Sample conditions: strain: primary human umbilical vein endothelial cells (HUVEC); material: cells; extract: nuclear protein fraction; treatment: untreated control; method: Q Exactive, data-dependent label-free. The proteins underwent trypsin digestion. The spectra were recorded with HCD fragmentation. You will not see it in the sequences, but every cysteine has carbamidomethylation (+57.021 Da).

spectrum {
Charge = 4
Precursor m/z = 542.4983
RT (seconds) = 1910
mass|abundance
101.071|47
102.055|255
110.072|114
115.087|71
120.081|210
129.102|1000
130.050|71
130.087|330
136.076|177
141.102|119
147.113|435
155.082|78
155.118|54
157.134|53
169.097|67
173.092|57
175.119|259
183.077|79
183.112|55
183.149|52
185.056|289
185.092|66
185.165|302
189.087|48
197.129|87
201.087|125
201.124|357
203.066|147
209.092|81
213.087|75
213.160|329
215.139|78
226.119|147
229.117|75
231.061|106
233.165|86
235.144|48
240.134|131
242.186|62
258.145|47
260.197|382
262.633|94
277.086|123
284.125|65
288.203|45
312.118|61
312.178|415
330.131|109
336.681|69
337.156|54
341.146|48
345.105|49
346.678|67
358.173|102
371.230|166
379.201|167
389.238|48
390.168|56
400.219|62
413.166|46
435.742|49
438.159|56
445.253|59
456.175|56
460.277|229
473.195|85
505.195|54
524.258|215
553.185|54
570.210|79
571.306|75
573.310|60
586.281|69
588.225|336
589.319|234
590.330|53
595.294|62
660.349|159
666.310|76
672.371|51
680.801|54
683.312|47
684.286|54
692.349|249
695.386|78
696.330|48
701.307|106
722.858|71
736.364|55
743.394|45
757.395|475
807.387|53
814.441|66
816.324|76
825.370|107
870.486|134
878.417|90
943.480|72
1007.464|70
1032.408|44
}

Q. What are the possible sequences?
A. DDNKDIDSEKEAAM[Oxidation]EAEIK
Match confidence: 0.99
Alternative assignments: n/a

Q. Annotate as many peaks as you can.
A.
147.113: y1+
260.197: y2+
389.238: y3+
460.277: y4+
589.319: y5+
736.364: y6+
807.387: y7+
878.417: y8+
1007.464: y9+
231.061: b2+
345.105: b3+
473.195: b4+
588.225: b5+
701.307: b6+
816.324: b7+
1032.408: b9+
680.801: b12++
129.102: y1-H2O+
130.087: y1-NH3+
242.186: y2-H2O+
371.230: y3-H2O+
571.306: y5-H2O+
743.394: y7-CH4SO+
456.175: b4-NH3+
570.210: b5-H2O+
683.312: b6-H2O+
684.286: b6-NH3+
203.066: a2+
312.118: internal EAE-H2O
330.131: internal EAE
358.173: internal DNK
400.219: internal KEAA
102.055: immonium E

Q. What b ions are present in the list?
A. b2, b3, b4, b5, b6, b7, b9 and b12.

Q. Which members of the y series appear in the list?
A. y1, y2, y3, y4, y5, y6, y7, y8 and y9.

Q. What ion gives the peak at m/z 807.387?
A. The signal at m/z 807.387 corresponds to y7+, namely the last 7 residues (AMEAEIK), charge 1+.

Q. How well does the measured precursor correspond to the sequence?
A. Calc. m/z 542.4981, error +0.3 ppm.